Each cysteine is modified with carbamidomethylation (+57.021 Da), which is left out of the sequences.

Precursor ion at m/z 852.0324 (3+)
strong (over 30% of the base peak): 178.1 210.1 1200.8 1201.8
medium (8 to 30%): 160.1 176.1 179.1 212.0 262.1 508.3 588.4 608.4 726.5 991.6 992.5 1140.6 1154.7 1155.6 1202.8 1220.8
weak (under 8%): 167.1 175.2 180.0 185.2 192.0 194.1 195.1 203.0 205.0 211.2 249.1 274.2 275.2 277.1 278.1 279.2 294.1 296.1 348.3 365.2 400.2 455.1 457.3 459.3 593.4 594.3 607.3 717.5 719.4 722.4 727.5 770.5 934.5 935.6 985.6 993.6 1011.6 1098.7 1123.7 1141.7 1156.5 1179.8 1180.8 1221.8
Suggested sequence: NIHTQQCEEFIYGGCEGNQNR, confident, 99%
Modifications: only the fixed ones | Monoisotopic mass: 2553.0761 Da | Share of listed intensity explained: 31% | Backbone bonds with an ion: 11 of 20 | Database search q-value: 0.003 | Neutral mass: 2553.075 Da | Peptide ends: one end was not made by the enzyme | Order taken from the database: I2-H3, T4-Q6, C7-E8, F10-I11, G14-C15, G17-N20
Peak identities:
* 210.1 = b2-18
* 1154.7 = y10
* 991.6 = y9
* 1140.6 = b9
* 588.4 = y5
* 992.5 = y9 M+1
* 1220.8 = y20^2
* 1155.6 = y10 M+1
* 1141.7 = b9 M+1
* 934.5 = y8
* 348.3 = b3-17
* 175.2 = y1
* 717.5 = y6
* 1011.6 = b8
* 365.2 = b3
* 722.4 = b6

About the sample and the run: enzyme=trypsin. Dissociation method: HCD. Fragments were measured at unit resolution, so match them within 0.5 m/z.